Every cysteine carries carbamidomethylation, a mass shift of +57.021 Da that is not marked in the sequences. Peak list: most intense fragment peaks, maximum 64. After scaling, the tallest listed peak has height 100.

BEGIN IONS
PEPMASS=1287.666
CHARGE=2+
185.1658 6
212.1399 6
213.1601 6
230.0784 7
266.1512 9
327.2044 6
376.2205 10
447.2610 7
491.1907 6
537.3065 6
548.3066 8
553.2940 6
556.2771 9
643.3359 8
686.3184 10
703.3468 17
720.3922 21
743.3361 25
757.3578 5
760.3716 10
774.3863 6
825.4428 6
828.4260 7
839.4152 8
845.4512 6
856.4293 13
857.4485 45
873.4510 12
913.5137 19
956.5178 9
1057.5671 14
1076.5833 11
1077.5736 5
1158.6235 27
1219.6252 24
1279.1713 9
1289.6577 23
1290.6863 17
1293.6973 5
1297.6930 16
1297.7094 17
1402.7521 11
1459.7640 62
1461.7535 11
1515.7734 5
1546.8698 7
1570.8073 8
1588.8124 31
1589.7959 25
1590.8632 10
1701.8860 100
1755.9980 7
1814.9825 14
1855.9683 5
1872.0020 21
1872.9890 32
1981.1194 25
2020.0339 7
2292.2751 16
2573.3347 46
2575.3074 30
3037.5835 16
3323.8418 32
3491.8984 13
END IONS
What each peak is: 185.1658 a(2); 213.1601 b(2); 230.0784 int. ND; 327.2044 b(3); 376.2205 y(3); 447.2610 y(4); 491.1907 int. NDNF; 548.3066 y(5); 556.2771 b(5); 686.3184 b(6)-NH3; 703.3468 b(6); 720.3922 y(7); 743.3361 b(7)-NH3; 760.3716 b(7); 845.4512 a(8); 856.4293 b(8)-NH3; 857.4485 y(8); 873.4510 b(8); 956.5178 y(9); 1057.5671 y(10); 1158.6235 y(11); 1279.1713 p-NH3^2; 1289.6577 y(12); 1402.7521 y(13); 1459.7640 y(14); 1570.8073 y(15)-H2O; 1588.8124 y(15); 1701.8860 y(16); 1814.9825 y(17); 1872.0020 y(18)
Shortlist:
#1 VINDNFGIIEGLMTTVHATTATQK (prob. 99%)
Modifications: none; Calculated monoisotopic mass: 2573.3159 Da; Matched intensity: 54%; Cleavages seen: 18 of 23; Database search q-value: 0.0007

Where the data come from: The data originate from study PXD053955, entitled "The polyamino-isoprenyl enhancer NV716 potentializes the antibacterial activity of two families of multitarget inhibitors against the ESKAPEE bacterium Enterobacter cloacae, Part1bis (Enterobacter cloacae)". Material from Enterobacter cloacae was analysed. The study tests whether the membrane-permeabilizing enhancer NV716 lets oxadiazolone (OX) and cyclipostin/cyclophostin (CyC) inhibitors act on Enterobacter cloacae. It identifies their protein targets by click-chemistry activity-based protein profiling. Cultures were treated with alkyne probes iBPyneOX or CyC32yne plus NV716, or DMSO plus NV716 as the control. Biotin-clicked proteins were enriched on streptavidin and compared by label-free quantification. Experimental condition: strain: ATCC 23355; material: cell lysate; extract: streptavidin enrichment of click-labelled proteins. The enzyme used for digestion was trypsin. Spectra were acquired on Q Exactive Plus. The software merged each recognised isotope cluster into one peak at charge 1.